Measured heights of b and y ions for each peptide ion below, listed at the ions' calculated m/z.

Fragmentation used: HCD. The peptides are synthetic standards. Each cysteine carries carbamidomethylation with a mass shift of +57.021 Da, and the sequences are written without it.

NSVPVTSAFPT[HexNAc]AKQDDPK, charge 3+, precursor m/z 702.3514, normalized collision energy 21
202.082,7 b2
244.166,7 y2
301.151,28 b3
801.410,16 y7
804.891,3 y13^2
854.425,1 y14^2
902.952,100 y15^2
903.457,89 b9
952.486,10 y16^2

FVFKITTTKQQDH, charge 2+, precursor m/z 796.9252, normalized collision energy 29
156.077,60 y1
247.144,61 b2
271.104,24 y2
394.213,20 b3
399.162,11 y3
479.733,4 y8^2
522.307,19 b4
527.221,13 y4
536.275,5 y9^2
600.323,31 y10^2
635.392,47 b5
655.316,15 y5
661.877,2 b11^2
673.857,75 y11^2
719.390,19 b12^2
723.391,9 y12^2
736.439,14 b6
756.363,19 y6
837.487,4 b7
857.411,29 y7
938.535,4 b8
958.459,100 y8
1066.630,6 b9
1071.543,74 y9
1194.688,6 b10
1199.638,16 y10
1322.747,5 b11
1346.706,15 y11
1437.774,20 b12

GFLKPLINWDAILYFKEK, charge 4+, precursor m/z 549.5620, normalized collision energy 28
147.113,7 y1
205.097,24 b2
276.155,10 y2
318.181,5 b3
404.250,8 y3
414.237,12 y6^2
470.779,6 y7^2
506.297,16 y8^2
551.319,15 y4
563.811,29 y9^2
583.991,22 y14^3
626.689,12 y15^3
656.413,86 b6
656.850,50 y10^2
664.384,10 y16^3
713.872,61 y11^2
714.382,87 y5
769.497,31 b7
827.466,45 y6
875.482,100 y14^2
883.540,15 b8
939.530,6 y15^2
940.550,13 y7
1011.587,15 y8
1126.614,15 y9

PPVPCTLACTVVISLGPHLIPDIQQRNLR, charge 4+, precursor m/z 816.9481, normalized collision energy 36
175.119,41 y1
195.113,16 b2
288.203,9 y2
294.181,39 b3
348.197,8 y8^3
402.246,7 y3
464.278,92 y7^2
501.623,19 y12^3
551.265,8 b5
552.981,16 y14^3
570.318,31 y9^2
590.676,6 y15^3
619.687,15 y16^3
626.860,22 y10^2
652.312,19 b6
683.402,45 y11^2
690.404,8 y18^3
751.931,16 y12^2
765.396,33 b7
800.458,63 y13^2
828.968,100 y14^2
836.433,44 b8
885.510,32 y15^2
927.548,37 y7
929.026,95 y16^2
985.568,60 y17^2
996.464,13 b9
1035.103,41 y18^2
1084.637,11 y19^2
1097.512,37 b10
1135.161,9 y20^2
1139.628,26 y9
1169.619,5 b22^2
1196.580,21 b11
1215.176,6 y21^2
1250.694,6 y22^2
1252.712,8 y10
1295.649,17 b12

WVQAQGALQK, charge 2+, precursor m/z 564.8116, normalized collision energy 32
147.113,13 y1
275.171,14 y2
286.155,39 b2
322.690,1 y6^2
388.255,21 y3
414.214,16 b3
422.238,3 y8^2
459.293,10 y4
485.251,4 b4
516.314,40 y5
613.309,2 b5
644.373,24 y6
715.410,81 y7
741.368,1 b7
843.468,100 y8
854.452,3 b8
942.537,45 y9

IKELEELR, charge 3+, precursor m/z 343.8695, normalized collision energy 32
175.119,100 y1
242.186,7 b2
288.203,72 y2
371.229,17 b3
417.246,41 y3
546.288,23 y4
659.372,32 y5
788.415,34 y6

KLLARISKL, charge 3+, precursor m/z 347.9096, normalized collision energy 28
132.102,35 y1
242.186,4 b2
260.197,8 y2
291.708,1 b5^2
344.229,18 y6^2
347.229,6 y3
348.250,7 b6^2
355.270,2 b3
391.766,19 b7^2
400.771,83 y7^2
426.307,3 b4
455.813,3 b8^2
457.313,73 y8^2
460.313,3 y4
616.414,5 y5
687.451,100 y6
782.525,46 b7
800.535,63 y7

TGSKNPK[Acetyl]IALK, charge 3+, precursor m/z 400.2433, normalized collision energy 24
147.113,21 y1
159.076,19 b2
222.663,1 y4^2
260.197,13 y2
331.234,23 y3
356.242,57 y6^2
374.203,4 b4
378.206,6 b7^2
413.263,1 y7^2
434.748,2 b8^2
444.318,40 y4
477.311,14 y8^2
488.246,26 b5
520.827,42 y9^2
549.338,100 y10^2
585.299,4 b6
614.424,7 y5
711.476,46 y6
755.405,6 b7
825.519,32 y7
939.526,1 b9

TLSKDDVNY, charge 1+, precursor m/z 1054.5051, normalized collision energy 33
215.139,26 b2
296.124,11 y2
302.171,15 b3
510.219,6 y4
660.320,100 b6
753.341,28 y6
759.388,74 b7
840.373,39 y7
873.431,33 b8

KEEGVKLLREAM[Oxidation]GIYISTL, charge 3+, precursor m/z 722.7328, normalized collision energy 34
132.102,55 y1
233.150,100 y2
258.145,8 b2
320.182,14 y3
387.187,11 b3
433.266,2 y4
444.209,2 b4
527.324,2 b9^2
543.277,13 b5
591.846,2 b10^2
596.329,2 y5
627.364,4 b11^2
671.372,4 b6
700.882,10 b12^2
729.393,48 b13^2
766.435,2 y7
784.456,3 b7
785.935,97 b14^2
812.461,2 y14^2
867.466,79 b15^2
897.540,2 b8
924.008,17 b16^2
967.524,10 b17^2

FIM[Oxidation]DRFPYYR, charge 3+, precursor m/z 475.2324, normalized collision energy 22
261.160,9 b2
299.653,3 y4^2
340.165,1 b5^2
408.195,1 b3
413.699,3 b6^2
451.238,2 y6^2
501.246,2 y3
508.751,9 y7^2
582.269,100 y8^2
598.298,6 y4
638.811,21 y9^2
826.392,1 b6

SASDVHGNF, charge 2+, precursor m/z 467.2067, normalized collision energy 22
159.076,47 b2
166.086,12 y1
246.108,3 b3
384.667,3 b8^2
388.172,9 y7^2
423.691,5 y8^2
474.210,4 y4
573.278,6 y5
688.305,11 y6
768.327,11 b8
775.337,100 y7
846.374,3 y8

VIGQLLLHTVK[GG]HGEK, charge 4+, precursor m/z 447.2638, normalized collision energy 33
147.113,20 y1
213.160,27 b2
235.622,2 y4^2
276.155,3 y2
333.177,24 y3
456.749,8 y7^2
470.236,28 y4
525.278,84 y8^2
581.820,54 y9^2
638.362,66 y10^2
694.904,100 y11^2
712.374,26 y5
758.933,8 y12^2
787.444,49 y13^2
811.442,21 y6
912.490,56 y7
1049.549,32 y8
1162.633,9 y9